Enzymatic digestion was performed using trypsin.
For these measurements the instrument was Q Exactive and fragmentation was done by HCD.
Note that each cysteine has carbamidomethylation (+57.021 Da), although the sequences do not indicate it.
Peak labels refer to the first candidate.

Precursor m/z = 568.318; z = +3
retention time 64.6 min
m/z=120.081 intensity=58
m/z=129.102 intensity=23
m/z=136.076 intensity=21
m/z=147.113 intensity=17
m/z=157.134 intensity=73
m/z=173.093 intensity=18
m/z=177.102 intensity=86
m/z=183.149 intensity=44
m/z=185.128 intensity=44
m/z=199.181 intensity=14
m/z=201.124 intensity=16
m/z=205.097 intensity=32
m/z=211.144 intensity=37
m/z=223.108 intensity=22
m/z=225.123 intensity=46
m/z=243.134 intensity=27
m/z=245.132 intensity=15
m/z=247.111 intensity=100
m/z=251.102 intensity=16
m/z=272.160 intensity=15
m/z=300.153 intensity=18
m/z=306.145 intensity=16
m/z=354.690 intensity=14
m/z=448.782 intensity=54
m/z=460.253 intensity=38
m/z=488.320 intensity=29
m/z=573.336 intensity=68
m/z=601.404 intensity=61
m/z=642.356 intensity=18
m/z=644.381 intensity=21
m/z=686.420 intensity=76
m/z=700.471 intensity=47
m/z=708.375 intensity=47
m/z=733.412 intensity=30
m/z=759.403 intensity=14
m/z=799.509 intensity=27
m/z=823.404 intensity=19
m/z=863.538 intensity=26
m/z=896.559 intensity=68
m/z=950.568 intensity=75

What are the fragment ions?
147.113 y1, 460.253 y4, 573.336 y5, 686.420 y6, 799.509 y7, 896.559 y8, 448.782 y8++, 205.097 b2, 306.145 b3, 129.102 y1-H2O, 177.102 a2, 120.081 imm F

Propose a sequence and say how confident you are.
  GFTAESLTPLIINAQK	almost certain, 99%

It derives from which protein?
Electron transfer flavoprotein subunit alpha (PSYICH_LOCUS4205, A0A9P0CMN7), residues 83 to 98.

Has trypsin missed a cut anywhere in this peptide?
None were missed.

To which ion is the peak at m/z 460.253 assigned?
The annotation at m/z 460.253 is y4, which stands for the last 4 residues (NAQK), charge 1+.